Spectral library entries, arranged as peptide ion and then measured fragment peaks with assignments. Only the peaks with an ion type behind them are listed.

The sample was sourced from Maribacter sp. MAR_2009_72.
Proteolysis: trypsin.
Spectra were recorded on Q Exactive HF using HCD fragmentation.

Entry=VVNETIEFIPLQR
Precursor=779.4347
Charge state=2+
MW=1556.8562
          # mass/charge rel_int (%)       label
===============================================
          1     120.081         8.9       Imm-F
          2     171.149        31.0          a2
          3     175.119        17.3          y1
          4     199.144        21.8          b2
          5     214.118         6.4 VN internal
          6     215.140         3.1 TI internal
          7     216.098         6.8 NE-CO internal
          8     226.082        10.5 NE-H2O internal
          9     242.151         4.8 LQ internal
         10     244.093        25.5 NE internal
         11     286.153         3.4      y2-NH3
         12     303.178         3.5          y2
         13     313.188        15.2          b3
         14     327.130        23.2 NET-H2O internal
         15     339.203         4.5 PLQ internal
         16     343.163         7.4 VNE internal
         17     345.141        10.8 NET internal
         18     496.289        11.4      y4-NH3
         19     513.315       100.0          y4
         20     525.267        10.0      b5-H2O
         21     543.281         6.1          b5
         22     626.398        26.2          y5
         23     638.355         5.8      b6-H2O
         24     773.467        41.9          y6
         25     884.497         4.5      y7-H2O
         26     902.509        76.0          y7
         27    1015.594        42.6          y8
         28    1116.642        37.5          y9
         29    1245.687        10.0         y10
         30    1342.708         3.6     y11-NH3
         31    1359.734        16.0         y11
END
Est. probability: 99%

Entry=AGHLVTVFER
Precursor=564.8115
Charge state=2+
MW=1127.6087
          # mass/charge rel_int (%)       label
===============================================
          1      84.044         2.4   Imm-E-H2O
          2      86.097         7.9     Imm-L/I
          3     101.071         2.8          a2
          4     110.071        66.0       Imm-H
          5     120.081         2.2       Imm-F
          6     158.092         3.1      y1-NH3
          7     175.118        21.8          y1
          8     195.087         7.7 GH internal
          9     223.155        12.2 HL-CO internal
         10     238.129         4.5          a3
         11     248.114        13.4      b3-H2O
         12     251.149        20.8 HL internal
         13     266.124        96.7          b3
         14     277.118         2.4 FE internal
         15     287.134         2.1      y2-NH3
         16     308.171         4.6 GHL internal
         17     350.220         2.1 HLV internal
         18     351.213        18.5          a4
         19     361.195         1.8      b4-H2O
         20     379.208        34.1          b4
         21     434.205         4.9      y3-NH3
         22     450.281         5.1          a5
         23     451.228         8.6          y3
         24     478.277        15.9          b5
         25     500.782        31.8        y8++
         26     529.297         7.4        y9++
         27     550.295         9.6          y4
         28     555.808         8.5 precursor-H2O++
         29     561.312         2.9      b6-H2O
         30     579.326         3.0          b6
         31     651.343        57.2          y5
         32     660.380         1.9      b7-H2O
         33     732.400         2.9      y6-H2O
         34     750.412       100.0          y6
         35     863.495        69.0          y7
END
Est. probability: 99%

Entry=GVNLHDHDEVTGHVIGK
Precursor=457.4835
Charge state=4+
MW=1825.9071
          # mass/charge rel_int (%)       label
===============================================
          1     129.102       100.0          a2
          2     130.086         9.6      y1-NH3
          3     147.113        13.6          y1
          4     157.097         8.4          b2
          5     173.129         2.9 VT-CO internal
          6     183.114         3.6 VT-H2O internal
          7     186.124         5.3      y2-H2O
          8     201.124         3.5 VT internal
          9     204.134        16.7          y2
         10     253.093         7.2 HD internal
         11     271.141         5.8          b3
         12     277.177         5.2        y5++
         13     317.218        13.8          y3
         14     356.213         4.9        y7++
         15     395.202         6.8 VTGH internal
         16     416.287         7.9          y4
         17     481.905         3.0      y13+++
         18     557.614         3.2      y15+++
         19     610.366         7.3          y6
         20     653.817         2.8       y12++
         21     711.414        13.1          y7
         22     722.357         3.8       y13++
         23     810.484         3.8          y8
END
Est. probability: 99%